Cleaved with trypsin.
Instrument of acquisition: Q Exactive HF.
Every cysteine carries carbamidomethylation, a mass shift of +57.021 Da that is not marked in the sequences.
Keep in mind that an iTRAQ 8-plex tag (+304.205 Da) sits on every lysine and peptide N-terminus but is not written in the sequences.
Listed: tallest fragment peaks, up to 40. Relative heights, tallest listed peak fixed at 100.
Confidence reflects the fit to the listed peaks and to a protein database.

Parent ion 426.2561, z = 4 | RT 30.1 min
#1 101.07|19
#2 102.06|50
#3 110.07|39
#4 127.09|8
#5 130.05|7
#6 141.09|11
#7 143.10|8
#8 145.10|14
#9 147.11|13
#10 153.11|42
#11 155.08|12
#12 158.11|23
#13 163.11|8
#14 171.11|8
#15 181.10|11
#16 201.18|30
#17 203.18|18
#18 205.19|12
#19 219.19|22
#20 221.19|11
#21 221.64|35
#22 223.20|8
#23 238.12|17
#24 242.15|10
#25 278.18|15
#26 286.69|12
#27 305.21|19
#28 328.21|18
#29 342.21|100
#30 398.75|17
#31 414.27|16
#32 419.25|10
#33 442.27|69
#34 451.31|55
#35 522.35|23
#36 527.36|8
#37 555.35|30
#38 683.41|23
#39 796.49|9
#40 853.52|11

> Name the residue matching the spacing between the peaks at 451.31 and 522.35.
A gap of 71.04 fits alanine (A), residue mass 71.04.

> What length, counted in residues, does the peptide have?
Residue count: 10.

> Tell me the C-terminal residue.
Lysine, written K.

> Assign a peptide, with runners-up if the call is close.
HIQLGPTEAK 99%

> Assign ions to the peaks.
mz,ion
101.07,immonium Q
102.06,immonium E
110.07,immonium H
127.09,int GP-CO
155.08,int GP
171.11,int LG
221.64,b1(2+)
242.15,int IQ
278.18,b2(2+)
342.21,b3(2+)
398.75,b4(2+)
414.27,a1
442.27,b1
451.31,y1
522.35,y2
527.36,a2
555.35,b2
683.41,b3
796.49,b4
853.52,b5

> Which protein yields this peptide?
Synemin (SYNM, A0A452EWP1), residues 1376 to 1385; it is shared, with other genes numbering 3.

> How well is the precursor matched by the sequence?
Compared with the calculated m/z (426.2581), the error amounts to -4.8 ppm.

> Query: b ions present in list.
b1, b2, b3, b4 and b5.

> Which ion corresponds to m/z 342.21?
That's b3(2+) at m/z 342.21, in other words the first 3 residues (HIQ), charge 2+.